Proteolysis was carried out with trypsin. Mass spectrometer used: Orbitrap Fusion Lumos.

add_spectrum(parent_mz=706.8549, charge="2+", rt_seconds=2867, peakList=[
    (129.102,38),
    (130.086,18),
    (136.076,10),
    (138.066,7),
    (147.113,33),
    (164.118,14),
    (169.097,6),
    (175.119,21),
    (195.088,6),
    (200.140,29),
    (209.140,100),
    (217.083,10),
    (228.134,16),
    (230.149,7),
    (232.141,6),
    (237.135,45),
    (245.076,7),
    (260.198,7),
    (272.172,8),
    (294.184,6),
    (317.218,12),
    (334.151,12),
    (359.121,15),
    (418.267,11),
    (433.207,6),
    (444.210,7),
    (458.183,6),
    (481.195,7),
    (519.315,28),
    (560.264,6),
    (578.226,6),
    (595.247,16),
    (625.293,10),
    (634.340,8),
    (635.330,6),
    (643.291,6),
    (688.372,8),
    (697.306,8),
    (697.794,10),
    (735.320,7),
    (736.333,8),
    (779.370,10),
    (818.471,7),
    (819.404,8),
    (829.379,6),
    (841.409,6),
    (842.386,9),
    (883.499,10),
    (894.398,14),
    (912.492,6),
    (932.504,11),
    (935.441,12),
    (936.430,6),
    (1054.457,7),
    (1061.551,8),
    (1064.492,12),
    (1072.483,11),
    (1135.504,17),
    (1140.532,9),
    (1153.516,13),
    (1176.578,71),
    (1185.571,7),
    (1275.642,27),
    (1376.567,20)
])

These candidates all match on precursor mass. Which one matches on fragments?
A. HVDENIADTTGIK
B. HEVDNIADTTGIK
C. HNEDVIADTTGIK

Candidate A: HVDENIADTTGIK. The matched b and y ions number 16 for A, 14 for B and 12 for C.

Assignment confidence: 0.99
Annotated peaks:
- a2, 209.140
- y11, 1176.578
- b2, 237.135
- y1-H2O, 129.102
- y1, 147.113
- internal NI-CO, 200.140
- y5, 519.315
- y12, 1275.642
- y1-NH3, 130.086
- b11-H2O, 1135.504
- b5, 595.247
- internal NI, 228.134
- internal DEN, 359.121
- b8, 894.398
- b11, 1153.516
- b3-H2O, 334.151
- y3, 317.218
- y4, 418.267
- y9, 932.504
- internal DT, 217.083
- b7, 779.370
- b12-NH3++, 625.293
- y10, 1061.551
- y6, 634.340
- internal DE, 245.076
- y8, 818.471
- y2, 260.198
- b5-NH3, 578.226